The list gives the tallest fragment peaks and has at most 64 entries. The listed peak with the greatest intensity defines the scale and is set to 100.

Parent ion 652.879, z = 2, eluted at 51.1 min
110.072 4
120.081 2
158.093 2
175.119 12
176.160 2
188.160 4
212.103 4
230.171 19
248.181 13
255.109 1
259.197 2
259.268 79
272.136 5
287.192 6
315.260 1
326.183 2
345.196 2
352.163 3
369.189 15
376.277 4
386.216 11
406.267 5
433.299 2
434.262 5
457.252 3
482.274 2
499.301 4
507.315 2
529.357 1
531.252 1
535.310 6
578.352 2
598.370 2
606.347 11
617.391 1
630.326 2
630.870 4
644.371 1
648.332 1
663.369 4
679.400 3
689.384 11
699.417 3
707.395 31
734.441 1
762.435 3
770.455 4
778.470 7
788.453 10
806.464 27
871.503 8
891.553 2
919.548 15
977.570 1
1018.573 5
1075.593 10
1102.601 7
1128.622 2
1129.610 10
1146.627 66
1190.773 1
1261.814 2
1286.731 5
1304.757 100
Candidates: {"[TMT6plex]-GFTATVIPNR": 0.99}
Elemental formula: C56[13C]4H98N15[15N]O16 | Theoretical neutral mass: 1303.7451 Da | Bonds covered: 8 of 9 | From protein: DNA-directed RNA polymerase subunit beta (rpoB, P37870) | Species: Bacillus subtilis | Order not shown by the fragments: P8-N9
Ions assigned: {"F immonium": 120.08, "y(1)-17": 158.09, "y(1)": 175.12, "intact tag": 230.17, "a(1)": 259.20, "y(2)-17": 272.14, "b(1)": 287.19, "y(3)-17": 369.19, "y(3)": 386.22, "a(2)": 406.27, "b(2)": 434.26, "y(4)-17": 482.27, "y(4)": 499.30, "a(3)": 507.32, "b(3)": 535.31, "a(4)": 578.35, "y(5)": 598.37, "b(4)": 606.35, "p-17^2": 644.37, "a(5)": 679.40, "b(5)-18": 689.38, "y(6)": 699.42, "b(5)": 707.40, "y(7)": 770.46, "a(6)": 778.47, "b(6)-18": 788.45, "b(6)": 806.46, "y(8)": 871.50, "a(7)": 891.55, "b(7)": 919.55, "y(9)": 1018.57, "p": 1304.76}

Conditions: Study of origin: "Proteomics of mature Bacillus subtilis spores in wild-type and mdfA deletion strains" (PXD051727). Taxonomy: Bacillus subtilis PY79. Sample conditions: strain: PY79; material: mature spores; extract: high pH reversed-phase peptide fraction; fraction: 7. Proteins were subjected to digestion with trypsin. For these measurements the instrument was Orbitrap Fusion.